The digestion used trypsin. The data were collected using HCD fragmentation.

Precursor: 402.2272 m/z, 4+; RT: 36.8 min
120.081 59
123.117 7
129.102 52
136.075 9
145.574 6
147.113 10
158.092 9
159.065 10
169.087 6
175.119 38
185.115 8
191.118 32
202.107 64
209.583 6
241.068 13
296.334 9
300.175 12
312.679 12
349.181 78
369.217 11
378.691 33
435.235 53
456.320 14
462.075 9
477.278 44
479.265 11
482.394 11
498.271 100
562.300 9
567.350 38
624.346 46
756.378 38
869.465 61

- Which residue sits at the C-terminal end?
  Arginine, written R.

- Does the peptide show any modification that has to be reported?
  No, none to report.

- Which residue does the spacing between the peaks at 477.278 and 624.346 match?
  Spacing 147.068 -> phenylalanine (F), residue mass 147.068.

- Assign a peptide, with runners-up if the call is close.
  IGHRYIEIFKSSR
Match confidence: probable, 95%

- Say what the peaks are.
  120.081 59 F immonium
123.117 7 ?
129.102 52 ?
136.075 9 Y immonium
145.574 6 ?
147.113 10 ?
158.092 9 y1-NH3
159.065 10 ?
169.087 6 ?
175.119 38 y1
185.115 8 ?
191.118 32 ?
202.107 64 ?
209.583 6 ?
241.068 13 ?
296.334 9 ?
300.175 12 ?
312.679 12 y5++
349.181 78 y3
369.217 11 y6++
378.691 33 ?
435.235 53 b7++
456.320 14 ?
462.075 9 ?
477.278 44 y4
479.265 11 y11+++
482.394 11 ?
498.271 100 y12+++
562.300 9 RYIE internal
567.350 38 ?
624.346 46 y5
756.378 38 ?
869.465 61 b7

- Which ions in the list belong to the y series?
  y1, y3, y4, y5, y6, y11 and y12.